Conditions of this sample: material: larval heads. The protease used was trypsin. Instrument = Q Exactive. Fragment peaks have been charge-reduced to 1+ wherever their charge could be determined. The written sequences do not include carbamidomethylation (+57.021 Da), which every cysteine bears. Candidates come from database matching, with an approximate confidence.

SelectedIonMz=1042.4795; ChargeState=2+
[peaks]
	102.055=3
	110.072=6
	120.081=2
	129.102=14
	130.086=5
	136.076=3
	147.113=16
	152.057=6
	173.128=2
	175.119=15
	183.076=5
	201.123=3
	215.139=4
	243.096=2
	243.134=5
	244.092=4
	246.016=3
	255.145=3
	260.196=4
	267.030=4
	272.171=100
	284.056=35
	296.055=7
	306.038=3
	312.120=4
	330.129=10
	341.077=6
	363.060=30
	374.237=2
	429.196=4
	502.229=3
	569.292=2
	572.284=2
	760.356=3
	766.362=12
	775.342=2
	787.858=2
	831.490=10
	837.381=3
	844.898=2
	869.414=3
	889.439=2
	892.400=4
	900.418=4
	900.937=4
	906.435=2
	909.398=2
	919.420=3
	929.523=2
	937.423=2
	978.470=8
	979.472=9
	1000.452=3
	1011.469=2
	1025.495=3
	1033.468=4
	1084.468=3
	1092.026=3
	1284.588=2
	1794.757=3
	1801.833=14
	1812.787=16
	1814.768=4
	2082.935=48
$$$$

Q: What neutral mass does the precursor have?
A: Multiplying (m/z − 1.00728) by 2 gives a neutral mass of 2082.944 Da.

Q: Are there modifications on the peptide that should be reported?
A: No, none.

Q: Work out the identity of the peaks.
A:
- 175.119: y1 +R
- 272.171: y2 +P
- 572.284: y5 +QGD
- 837.381: y7 +HQ
- 1000.452: y8 +Y
- 1284.588: y10 +HF
- 330.129: b3 +EAE
- 429.196: b4 +V
- 937.423: b8
- 1812.787: b15
- 255.145: y2-NH3
- 869.414: y14-NH3 2+
- 183.076: b2-H2O
- 312.120: b3-H2O
- 919.420: b8-H2O
- 1794.757: b15-H2O
- 102.055: a1
- 1033.468: parent-H2O 2+
- 110.072: imm(H)
- 120.081: imm(F)
- 136.076: imm(Y)

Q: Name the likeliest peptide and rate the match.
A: EAEVIEEHFYHQQGDPR, 0.99

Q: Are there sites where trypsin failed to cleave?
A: Zero missed sites.

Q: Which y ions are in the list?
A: y1, y2, y5, y7, y8 and y10.